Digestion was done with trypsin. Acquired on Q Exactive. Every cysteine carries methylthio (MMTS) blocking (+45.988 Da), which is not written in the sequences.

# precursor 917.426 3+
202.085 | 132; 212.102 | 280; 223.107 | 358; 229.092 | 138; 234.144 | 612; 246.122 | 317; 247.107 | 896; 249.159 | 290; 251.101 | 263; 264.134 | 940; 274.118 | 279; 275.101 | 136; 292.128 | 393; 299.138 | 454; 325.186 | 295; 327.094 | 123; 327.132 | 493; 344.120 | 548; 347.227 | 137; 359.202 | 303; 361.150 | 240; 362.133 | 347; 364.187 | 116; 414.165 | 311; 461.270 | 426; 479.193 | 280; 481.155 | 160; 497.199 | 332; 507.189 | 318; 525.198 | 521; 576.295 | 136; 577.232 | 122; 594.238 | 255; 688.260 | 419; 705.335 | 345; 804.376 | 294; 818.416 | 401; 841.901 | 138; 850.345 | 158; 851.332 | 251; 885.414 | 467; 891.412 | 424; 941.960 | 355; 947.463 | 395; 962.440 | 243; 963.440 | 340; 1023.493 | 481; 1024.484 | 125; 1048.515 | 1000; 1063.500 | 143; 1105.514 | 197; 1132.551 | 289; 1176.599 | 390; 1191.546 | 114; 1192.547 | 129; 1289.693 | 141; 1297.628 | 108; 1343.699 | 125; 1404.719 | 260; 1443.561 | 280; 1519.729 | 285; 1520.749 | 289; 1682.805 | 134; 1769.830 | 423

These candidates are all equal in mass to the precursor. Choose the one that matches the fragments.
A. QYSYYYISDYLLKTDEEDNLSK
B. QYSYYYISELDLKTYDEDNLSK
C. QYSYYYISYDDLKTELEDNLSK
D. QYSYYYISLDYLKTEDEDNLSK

Answer C: QYSYYYISYDDLKTELEDNLSK. Number of matched b and y ions: 13 for A, 12 for B, 19 for C and 12 for D.

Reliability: 0.99
Marked peaks: 223.107 int YS-CO; 234.144 y2+; 251.101 int YS; 264.134 a2+; 274.118 b2-H2O+; 275.101 b2-NH3+; 292.128 b2+; 299.138 int YY-CO; 327.132 int YY; 347.227 y3+; 361.150 b3-H2O+; 362.133 b3-NH3+; 364.187 int YIS; 414.165 int YSY; 461.270 y4+; 481.155 int SYDD; 525.198 b4-NH3+; 576.295 y5+; 688.260 b5-NH3+; 705.335 y6+; 818.416 y7+; 841.901 y14++; 850.345 b6-H2O+; 885.414 y15++; 941.960 y16++; 947.463 y8+; 1023.493 y17++; 1048.515 y9+; 1176.599 y10+; 1289.693 y11+; 1404.719 y12+; 1443.561 b11-H2O+; 1519.729 y13+; 1682.805 y14+; 1769.830 y15+